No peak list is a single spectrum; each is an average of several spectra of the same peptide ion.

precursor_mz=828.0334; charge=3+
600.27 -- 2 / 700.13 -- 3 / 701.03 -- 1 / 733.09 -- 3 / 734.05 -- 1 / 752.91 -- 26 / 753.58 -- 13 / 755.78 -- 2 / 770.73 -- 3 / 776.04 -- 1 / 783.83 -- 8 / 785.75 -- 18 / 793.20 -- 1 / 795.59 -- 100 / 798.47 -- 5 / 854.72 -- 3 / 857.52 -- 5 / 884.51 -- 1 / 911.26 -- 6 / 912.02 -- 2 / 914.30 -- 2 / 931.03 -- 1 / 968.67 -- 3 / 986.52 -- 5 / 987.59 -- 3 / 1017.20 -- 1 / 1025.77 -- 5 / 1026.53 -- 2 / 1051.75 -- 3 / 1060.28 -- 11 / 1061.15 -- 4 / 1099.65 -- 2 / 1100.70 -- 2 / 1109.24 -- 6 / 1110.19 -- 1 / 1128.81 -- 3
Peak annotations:
y5: 600.27
y8 +GSL: 857.52
y9 +E: 986.52
y10 +I: 1099.65
y13^2 +HNN: 733.09
y15^2 +NE: 854.72
y16^2 +I: 911.26
y18^2 +ND: 1025.77
y19^2 +S[+79.9663]: 1109.24
y20^3 +H: 785.75
y19-98^2: 1060.28
y20-98^2: 1128.81
y20-98^3: 752.91
b12-98^2: 700.13
precursor-98^3: 795.59
y9 iso1: 987.59
Top candidate: KHS[+79.9663]NDINEHNNIEGSLSHSNR (98%)
Mods: phosphorylation on S3
Chemical formula: C96H153N36O40P
Cleavages seen: 10 of 20

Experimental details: Source species: Plasmodium falciparum. Fragmented by CID. Expect fragment mass errors of up to 0.5 m/z.